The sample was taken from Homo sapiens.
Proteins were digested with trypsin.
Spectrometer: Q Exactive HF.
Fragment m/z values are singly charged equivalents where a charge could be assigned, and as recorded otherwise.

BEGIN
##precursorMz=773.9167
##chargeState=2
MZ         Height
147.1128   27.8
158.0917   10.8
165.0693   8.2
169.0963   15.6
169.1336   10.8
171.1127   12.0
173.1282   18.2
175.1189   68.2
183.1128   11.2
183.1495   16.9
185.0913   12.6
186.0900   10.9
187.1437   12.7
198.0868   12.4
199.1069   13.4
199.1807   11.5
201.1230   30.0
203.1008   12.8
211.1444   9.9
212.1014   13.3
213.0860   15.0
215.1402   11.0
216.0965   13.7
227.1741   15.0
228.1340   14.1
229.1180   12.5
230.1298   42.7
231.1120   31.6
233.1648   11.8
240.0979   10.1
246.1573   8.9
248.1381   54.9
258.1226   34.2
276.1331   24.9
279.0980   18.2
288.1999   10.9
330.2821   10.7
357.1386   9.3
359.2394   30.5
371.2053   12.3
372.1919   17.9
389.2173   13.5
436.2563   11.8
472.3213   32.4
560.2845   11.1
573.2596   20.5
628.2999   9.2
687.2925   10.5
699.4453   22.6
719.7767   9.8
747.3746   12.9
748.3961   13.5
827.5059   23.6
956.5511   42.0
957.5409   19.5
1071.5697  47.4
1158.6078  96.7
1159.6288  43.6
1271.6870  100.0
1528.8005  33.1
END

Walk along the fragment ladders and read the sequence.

Precursor at m/z 773.9167 and 2+, hence neutral mass 1545.819 Da.

From a start of water plus a proton (19.018), the y ions read from the C-terminal end:
y1 175.1189: +156.1011 = R
y2 288.1999: +113.0810 = L/I
y3 359.2394: +71.0395 = A
y4 472.3213: +113.0819 = L/I
y6 699.4453: +227.1240 = maybe A + R, or L/I + N, or Q + V; order not shown
y7 827.5059: +128.0606 = Q
y8 956.5511: +129.0452 = E
y9 1071.5697: +115.0186 = D
y10 1158.6078: +87.0381 = S
y11 1271.6870: +113.0792 = L/I
The gap from the last y ion to the whole peptide (MH+) is 275.14, which corresponds to maybe F + Q, or K + M(+15.99); order not shown

b ions in order from the N-terminus, measured from a proton (1.007):
b2 276.1331: +275.1258 = maybe F + Q, or K + M(+15.99); order not shown
b3 389.2173: +113.0842 = L/I

From these steps alone: [gap 275.1258]LSDEQ[gap 227.1240]LALR. L = Leu or Ile.

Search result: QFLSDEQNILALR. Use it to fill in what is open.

275.1258: QF, 275.127 by calculation
227.1240: NI, 227.127 by calculation
The peptide's calculated mass is 1545.815 Da.

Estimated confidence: 99%
Peak labels:
158.0917 → y1-NH3
173.1282 → internal-LS-CO
175.1189 → y1
183.1128 → internal-LS-H2O
199.1807 → internal-IL-CO
201.1230 → internal-LS
227.1741 → internal-IL
228.1340 → internal-NI
248.1381 → a2
258.1226 → b2-H2O
276.1331 → b2
288.1999 → y2
359.2394 → y3
371.2053 → b3-H2O
372.1919 → b3-NH3
389.2173 → b3
472.3213 → y4
573.2596 → b5-H2O
699.4453 → y6
827.5059 → y7
956.5511 → y8
1071.5697 → y9
1158.6078 → y10
1271.6870 → y11